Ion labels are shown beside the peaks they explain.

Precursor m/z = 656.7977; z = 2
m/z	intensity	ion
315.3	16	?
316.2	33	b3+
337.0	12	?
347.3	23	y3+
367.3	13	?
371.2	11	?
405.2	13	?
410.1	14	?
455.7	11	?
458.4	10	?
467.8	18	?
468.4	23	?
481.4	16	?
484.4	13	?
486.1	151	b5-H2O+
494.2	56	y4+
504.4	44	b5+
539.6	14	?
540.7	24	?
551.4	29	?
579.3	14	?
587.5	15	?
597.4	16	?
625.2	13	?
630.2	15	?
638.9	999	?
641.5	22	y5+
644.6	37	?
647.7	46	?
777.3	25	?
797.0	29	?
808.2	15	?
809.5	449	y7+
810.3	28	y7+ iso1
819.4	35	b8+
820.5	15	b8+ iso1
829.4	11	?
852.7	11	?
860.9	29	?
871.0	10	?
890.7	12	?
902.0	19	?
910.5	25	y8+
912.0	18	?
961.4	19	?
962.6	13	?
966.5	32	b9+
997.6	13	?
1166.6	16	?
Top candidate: (-nh3)-C(cam)ATSTPAFFAEK - 99%
Modifications: ammonia loss on the N-terminus and carbamidomethylation on C1; Elemental formula: C59H85N13O19S; Intensity explained: 36%; Backbone bonds with an ion: 6 of 11; Protein: Annexin A1 (Anxa1, P10107); Position in protein: 270-281; Observed mass: 1311.581 Da; Order taken from the database: C1-T3, P6-A7, A10-K12

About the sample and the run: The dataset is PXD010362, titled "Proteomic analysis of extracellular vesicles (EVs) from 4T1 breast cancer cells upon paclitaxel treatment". The sample was obtained from Mus musculus. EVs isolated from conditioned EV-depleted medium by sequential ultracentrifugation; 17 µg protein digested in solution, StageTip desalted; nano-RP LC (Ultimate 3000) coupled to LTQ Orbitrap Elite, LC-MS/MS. Conditions of this sample: strain: 4T1; material: extracellular vesicles; treatment: vehicle (cremophor); time: 72 h; medium: EV-depleted medium with 5% FBS. Recorded on LTQ Orbitrap Elite. MS2 resolution: low (0.5 m/z tolerance).